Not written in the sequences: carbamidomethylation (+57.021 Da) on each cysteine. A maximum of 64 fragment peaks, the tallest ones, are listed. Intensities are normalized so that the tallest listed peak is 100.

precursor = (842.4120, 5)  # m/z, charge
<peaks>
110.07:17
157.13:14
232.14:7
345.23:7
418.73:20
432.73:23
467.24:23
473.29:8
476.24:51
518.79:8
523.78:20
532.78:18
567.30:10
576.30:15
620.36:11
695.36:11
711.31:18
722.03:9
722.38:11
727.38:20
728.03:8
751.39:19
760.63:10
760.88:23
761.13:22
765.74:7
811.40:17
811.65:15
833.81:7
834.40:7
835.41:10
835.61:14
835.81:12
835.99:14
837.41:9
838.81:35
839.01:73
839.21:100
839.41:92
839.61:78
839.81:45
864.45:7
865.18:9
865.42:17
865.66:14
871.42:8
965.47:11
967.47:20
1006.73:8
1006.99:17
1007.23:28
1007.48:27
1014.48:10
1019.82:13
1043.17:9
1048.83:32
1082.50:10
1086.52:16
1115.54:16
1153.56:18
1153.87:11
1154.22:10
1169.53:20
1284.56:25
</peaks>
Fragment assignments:
m/z 110.07: immonium H
m/z 157.13: a2
m/z 232.14: y2
m/z 345.23: y3
m/z 432.73: b8^2
m/z 467.24: b9-H2O^2
m/z 473.29: y4
m/z 476.24: b9^2
m/z 523.78: b10-H2O^2
m/z 532.78: b10^2
m/z 567.30: b11-H2O^2
m/z 576.30: b11^2
m/z 620.36: y5
m/z 711.31: y12^2
m/z 727.38: b7
m/z 751.39: y6
m/z 765.74: b21^3
m/z 838.81: p-H2O^5
m/z 839.01: p-NH3^5
m/z 839.21: p-NH3^5 13C
m/z 839.41: p-NH3^5 13C2
m/z 839.61: p-NH3^5 13C3
m/z 864.45: b8
m/z 965.47: y25^3
m/z 967.47: y8
m/z 1019.82: y26^3
m/z 1048.83: y27^3
m/z 1082.50: y9
m/z 1086.52: y28^3
m/z 1115.54: y29^3
m/z 1169.53: y10
m/z 1284.56: y11
Interpretation: ALSNRGQHSISYTLSRSHSVIVEYTHDSDTDMFQIGR, firm
Modified residues: none; Theoretical neutral mass: 4207.0141 Da; Mass error: +2.3 ppm; Protein match: E3 ubiquitin-protein ligase pellino homolog 3 (PELI3, Q8N2H9); Residues: 119-155; Observed mass: 4207.024 Da

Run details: The biological source of the sample is Homo sapiens. enzyme=trypsin. Fragment ions were generated by HCD.